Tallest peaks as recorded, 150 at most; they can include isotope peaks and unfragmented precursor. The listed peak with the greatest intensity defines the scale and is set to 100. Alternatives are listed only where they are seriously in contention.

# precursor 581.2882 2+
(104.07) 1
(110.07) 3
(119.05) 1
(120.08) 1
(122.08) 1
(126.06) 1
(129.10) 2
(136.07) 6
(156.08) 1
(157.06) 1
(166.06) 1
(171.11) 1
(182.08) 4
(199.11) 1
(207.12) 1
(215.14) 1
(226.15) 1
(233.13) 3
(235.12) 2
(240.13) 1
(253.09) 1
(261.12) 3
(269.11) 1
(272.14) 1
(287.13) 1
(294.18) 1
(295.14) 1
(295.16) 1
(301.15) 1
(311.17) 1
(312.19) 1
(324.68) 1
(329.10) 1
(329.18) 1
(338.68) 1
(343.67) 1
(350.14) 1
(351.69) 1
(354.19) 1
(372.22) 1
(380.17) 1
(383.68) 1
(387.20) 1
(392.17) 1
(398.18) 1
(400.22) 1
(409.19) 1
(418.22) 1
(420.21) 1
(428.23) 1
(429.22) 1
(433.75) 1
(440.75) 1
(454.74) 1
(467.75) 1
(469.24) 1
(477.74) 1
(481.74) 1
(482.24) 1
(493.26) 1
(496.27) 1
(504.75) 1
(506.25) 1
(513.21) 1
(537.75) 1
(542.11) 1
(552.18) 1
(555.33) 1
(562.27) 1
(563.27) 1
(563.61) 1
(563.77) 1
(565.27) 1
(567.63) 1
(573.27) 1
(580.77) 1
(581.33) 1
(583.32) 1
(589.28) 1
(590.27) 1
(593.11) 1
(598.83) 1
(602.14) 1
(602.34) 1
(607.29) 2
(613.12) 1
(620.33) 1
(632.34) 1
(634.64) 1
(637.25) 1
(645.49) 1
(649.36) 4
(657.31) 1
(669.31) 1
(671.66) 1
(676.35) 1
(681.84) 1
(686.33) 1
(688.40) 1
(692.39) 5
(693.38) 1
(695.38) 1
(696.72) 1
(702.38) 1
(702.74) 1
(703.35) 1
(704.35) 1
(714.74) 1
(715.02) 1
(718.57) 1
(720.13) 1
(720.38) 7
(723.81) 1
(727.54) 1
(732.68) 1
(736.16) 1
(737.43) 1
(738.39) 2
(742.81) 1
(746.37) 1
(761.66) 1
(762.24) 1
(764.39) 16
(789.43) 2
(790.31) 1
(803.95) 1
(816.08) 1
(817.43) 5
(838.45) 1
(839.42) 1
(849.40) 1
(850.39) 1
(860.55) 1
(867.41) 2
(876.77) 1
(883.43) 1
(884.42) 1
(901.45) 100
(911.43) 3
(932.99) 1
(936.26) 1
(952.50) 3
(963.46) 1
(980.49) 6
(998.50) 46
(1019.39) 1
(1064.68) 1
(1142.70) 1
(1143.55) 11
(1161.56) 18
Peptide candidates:
- YPHDRPTLY | confident, 99%
Formula: C54H76N14O15
Monoisotopic mass: 1160.5615 Da
Intensity explained: 77%
Bond coverage: 8 of 8
Protein: Phosphatidylinositol 4-phosphate 5-kinase type-1 beta (PIP5K1B, O14986)
Location: 490-498
Annotated peaks: 110.07 (H immonium), 136.07 (Y immonium), 171.11 (internal-PT-CO), 182.08 (y1), 199.11 (internal-PT), 207.12 (internal-PH-CO), 215.14 (internal-TL), 233.13 (a2), 235.12 (internal-PH), 253.09 (internal-HD), 261.12 (b2), 272.14 (internal-DR), 294.18 (internal-PTL-H2O), 295.16 (y2), 312.19 (internal-PTL), 350.14 (internal-PHD), 380.17 (b3-H2O), 383.68 (b6++), 398.18 (b3), 409.19 (internal-HDR), 481.74 (b8-H2O++), 482.24 (b8-NH3++), 493.26 (y4), 506.25 (internal-PHDR), 513.21 (b4), 632.34 (y5-NH3), 649.36 (y5), 669.31 (b5), 746.37 (y6-H2O), 764.39 (y6), 849.40 (b7-H2O), 850.39 (b7-NH3), 867.41 (b7), 883.43 (y7-H2O), 884.42 (y7-NH3), 901.45 (y7), 952.50 (a8), 963.46 (b8-NH3), 980.49 (b8), 998.50 (y8), 1161.56 (prec)

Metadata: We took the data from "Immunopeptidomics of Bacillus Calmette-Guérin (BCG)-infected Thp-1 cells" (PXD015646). Sample details: organism: Homo sapiens infected with Mycobacterium bovis BCG; strain: THP-1; material: macrophage-like cells (PMA-differentiated); treatment: infection with BCG-GFP; extract: HLA class I-bound peptides (W6/32 immunoprecipitation); fraction: pooled odd HPLC fractions. Peptides analyzed as is, no protease digest. The instrument used was Orbitrap Fusion Lumos.